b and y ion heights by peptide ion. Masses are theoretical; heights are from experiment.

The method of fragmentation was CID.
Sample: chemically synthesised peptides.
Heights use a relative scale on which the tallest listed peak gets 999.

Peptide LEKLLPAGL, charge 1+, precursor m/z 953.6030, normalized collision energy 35
357.213	138	y4
371.229	50	b3
470.297	87	y5
484.313	194	b4
583.381	19	y6
597.397	999	b5
694.450	38	b6
711.476	117	y7
765.487	132	b7
822.508	142	b8
840.519	29	y8

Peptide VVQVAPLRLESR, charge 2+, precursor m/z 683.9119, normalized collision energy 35
199.144	23	b2
262.151	692	y2
327.203	210	b3
387.235	3	y6^2+
391.194	41	y3
426.271	68	b4
432.277	10	b8^2+
435.761	39	y7^2+
471.280	76	y8^2+
497.308	34	b5
504.278	71	y4
520.814	27	y9^2+
553.340	8	b10^2+
584.844	118	y10^2+
594.361	7	b6
596.856	14	b11^2+
634.378	75	y11^2+
660.379	35	y5
707.445	6	b7
773.463	9	y6
863.546	61	b8
870.516	114	y7
941.553	71	y8
976.630	39	b9
1040.621	36	y9
1105.673	999	b10
1168.680	15	y10
1192.705	84	b11
1267.748	1	y11

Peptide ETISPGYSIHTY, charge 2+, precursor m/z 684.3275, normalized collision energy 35
231.098	16	b2
283.129	17	y2
344.182	25	b3
392.187	1	y6^2+
420.188	79	y3
431.214	93	b4
469.224	349	y8^2+
512.740	193	y9^2+
528.266	6	b5
533.272	37	y4
543.267	2	b10^2+
569.282	46	y10^2+
585.288	9	b6
593.791	24	b11^2+
619.806	7	y11^2+
620.304	411	y5
748.351	59	b7
783.367	45	y6
835.383	10	b8
840.389	58	y7
937.441	999	y8
948.467	20	b9
1024.473	300	y9
1085.526	10	b10
1137.557	56	y10
1186.574	2	b11
1238.605	1	y11

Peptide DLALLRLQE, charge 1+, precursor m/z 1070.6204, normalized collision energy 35
300.155	5	b3
389.203	2	y3
413.239	29	b4
526.324	22	b5
545.304	13	y4
658.388	18	y5
682.425	99	b6
771.472	18	y6
795.509	31	b7
842.509	37	y7
923.567	132	b8
955.594	999	y8

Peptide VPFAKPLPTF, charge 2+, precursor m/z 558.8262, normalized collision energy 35
166.086	10	y1
197.128	31	b2
267.134	14	y2
272.168	1	b5^2+
320.694	4	b6^2+
344.197	22	b3
364.187	102	y3
377.237	1	b7^2+
387.231	12	y7^2+
415.234	21	b4
425.763	18	b8^2+
460.766	33	y8^2+
476.287	99	b9^2+
509.292	999	y9^2+
543.329	27	b5
574.324	33	y5
640.382	4	b6
702.419	51	y6
753.466	118	b7
773.456	111	y7
850.519	6	b8
920.524	193	y8
951.566	24	b9
1017.577	21	y9

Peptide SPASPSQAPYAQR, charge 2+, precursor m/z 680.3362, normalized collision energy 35
256.129	78	b3
303.178	21	y2
343.161	194	b4
353.188	3	y6^2+
374.215	27	y3
417.217	4	y7^2+
440.214	10	b5
460.733	7	y8^2+
509.259	287	y9^2+
527.246	18	b6
537.278	19	y4
552.775	171	y10^2+
588.294	20	y11^2+
634.331	494	y5
655.305	56	b7
705.368	251	y6
726.342	105	b8
823.394	3	b9
833.426	64	y7
920.458	81	y8
986.458	14	b10
1017.511	999	y9
1057.495	17	b11
1104.543	167	y10
1175.580	52	y11
1185.553	20	b12
1272.633	1	y12

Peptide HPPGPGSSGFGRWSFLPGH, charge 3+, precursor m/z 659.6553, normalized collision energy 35
195.100	10	b4^2+
212.121	4	y4^2+
213.098	34	y2
235.119	131	b2
243.627	8	b5^2+
272.137	3	b6^2+
285.655	5	y5^2+
310.151	499	y3
329.171	6	y6^2+
332.172	5	b3
359.169	6	b8^2+
389.193	7	b4
422.211	9	y7^2+
423.235	58	y4
461.214	6	b10^2+
486.246	9	b5
489.725	10	b11^2+
500.262	10	y8^2+
543.267	17	b6
567.776	32	b12^2+
570.303	25	y5
602.307	150	y10^2+
630.299	20	b7
657.336	1	y6
674.333	13	y12^2+
704.331	17	b14^2+
717.331	29	b8
717.849	29	y13^2+
746.360	11	y14^2+
774.353	8	b9
777.865	103	b15^2+
794.886	40	y15^2+
834.408	999	b16^2+
843.415	190	y7
871.924	684	y17^2+
882.934	27	b17^2+
921.421	82	b10
978.443	4	b11
999.516	4	y8
1056.537	8	y9
1134.544	2	b12
1203.606	1	y10
1260.627	1	y11
1320.623	6	b13
1347.659	1	y12
1407.655	1	b14
1434.691	41	y13
1491.713	13	y14
1588.766	7	y15